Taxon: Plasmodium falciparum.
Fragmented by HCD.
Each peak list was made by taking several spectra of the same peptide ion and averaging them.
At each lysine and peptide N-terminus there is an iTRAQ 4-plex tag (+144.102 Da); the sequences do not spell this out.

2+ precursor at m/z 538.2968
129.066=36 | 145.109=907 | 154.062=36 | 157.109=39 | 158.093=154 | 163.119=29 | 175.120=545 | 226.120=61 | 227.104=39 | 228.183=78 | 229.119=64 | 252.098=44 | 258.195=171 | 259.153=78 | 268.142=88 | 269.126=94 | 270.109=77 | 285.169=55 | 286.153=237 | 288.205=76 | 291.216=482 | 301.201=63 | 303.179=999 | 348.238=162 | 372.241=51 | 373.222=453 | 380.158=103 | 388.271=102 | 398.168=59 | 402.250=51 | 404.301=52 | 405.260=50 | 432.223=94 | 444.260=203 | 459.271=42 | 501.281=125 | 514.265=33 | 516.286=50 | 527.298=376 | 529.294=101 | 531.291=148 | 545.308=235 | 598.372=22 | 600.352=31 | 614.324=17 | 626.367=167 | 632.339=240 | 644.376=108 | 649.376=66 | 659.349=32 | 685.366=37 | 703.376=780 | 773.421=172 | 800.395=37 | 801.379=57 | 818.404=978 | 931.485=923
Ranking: {"IDATVEQR": 0.99}
Modifications: only the fixed ones | Formula: C42[13C]3H78N13[15N]O16 | Theoretical neutral mass: 1074.5791 Da | Share of listed intensity explained: 70% | Residues the ladder does not order: none
Annotated peaks: y2+ (303.18) | y7+ (818.40) | cleaved tag (145.11) | y6+ (703.38) | y1+ (175.12) | b2+ (373.22) | b4-H2O+ (527.30) | y5+ (632.34) | y2-NH3+ (286.15) | b4+ (545.31) | b3+ (444.26) | b6+ (773.42) | b1+ (258.20) | b5-H2O+ (626.37) | y1-NH3+ (158.09) | y4+ (531.29) | b5+ (644.38) | precursor-H2O++ (529.29) | y3+ (432.22) | internal VE (229.12) | y7-NH3+ (801.38) | y2-H2O+ (285.17) | y1-H2O+ (157.11) | y6-H2O+ (685.37) | y7-H2O+ (800.40) | y4-NH3+ (514.27) | y5-H2O+ (614.32)